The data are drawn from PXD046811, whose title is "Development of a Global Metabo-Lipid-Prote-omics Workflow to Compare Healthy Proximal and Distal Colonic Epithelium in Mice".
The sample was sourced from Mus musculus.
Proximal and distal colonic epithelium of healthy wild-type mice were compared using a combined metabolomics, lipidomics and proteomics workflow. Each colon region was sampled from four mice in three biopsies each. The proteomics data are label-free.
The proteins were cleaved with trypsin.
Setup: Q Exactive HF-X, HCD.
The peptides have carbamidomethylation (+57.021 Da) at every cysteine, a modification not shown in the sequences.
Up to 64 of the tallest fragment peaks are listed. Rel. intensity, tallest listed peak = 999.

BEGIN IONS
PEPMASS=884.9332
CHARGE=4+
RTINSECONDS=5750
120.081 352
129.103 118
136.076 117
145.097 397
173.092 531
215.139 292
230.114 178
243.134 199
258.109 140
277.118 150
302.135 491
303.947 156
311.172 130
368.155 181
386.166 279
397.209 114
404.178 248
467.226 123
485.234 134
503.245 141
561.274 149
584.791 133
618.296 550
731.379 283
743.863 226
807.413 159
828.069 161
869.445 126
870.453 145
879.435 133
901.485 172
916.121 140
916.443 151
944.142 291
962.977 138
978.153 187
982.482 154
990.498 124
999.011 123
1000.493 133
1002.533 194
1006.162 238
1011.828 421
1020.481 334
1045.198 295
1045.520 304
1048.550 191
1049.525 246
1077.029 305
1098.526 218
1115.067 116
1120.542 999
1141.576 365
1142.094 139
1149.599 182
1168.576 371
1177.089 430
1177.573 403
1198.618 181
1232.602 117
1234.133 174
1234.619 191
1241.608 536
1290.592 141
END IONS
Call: SSTGAVTTSN(+0.98)YANWVQEKPDHLFTGLIGGTNNR [0.45] or SSTGAVTTSNYAN(+0.98)WVQEKPDHLFTGLIGGTNNR [0.25] or SSTGAVTTSNYANWVQEKPDHLFTGLIGGTNNR isolated at M+1 [0.20]
Measured neutral mass: 3535.704 Da
Fragment matches under the best match:
- F immonium, 120.081
- Y immonium, 136.076
- int TGA, 230.114
- b3-H2O, 258.109
- b5-H2O, 386.166
- b5, 404.178
- b6-H2O, 485.234
- b6, 503.245
- y5, 561.274
- y6, 618.296
- y7, 731.379
- y16^2, 870.453
- y9, 901.485
- y18-NH3^2, 990.498
- y18^2, 999.011
- y10, 1002.533
- b29^3, 1011.828
- y28^3, 1045.198
- b30^3, 1045.520
- y19^2, 1048.550
- y20^2, 1141.576
- y11, 1149.599
- y21^2, 1198.618
- y22^2, 1234.133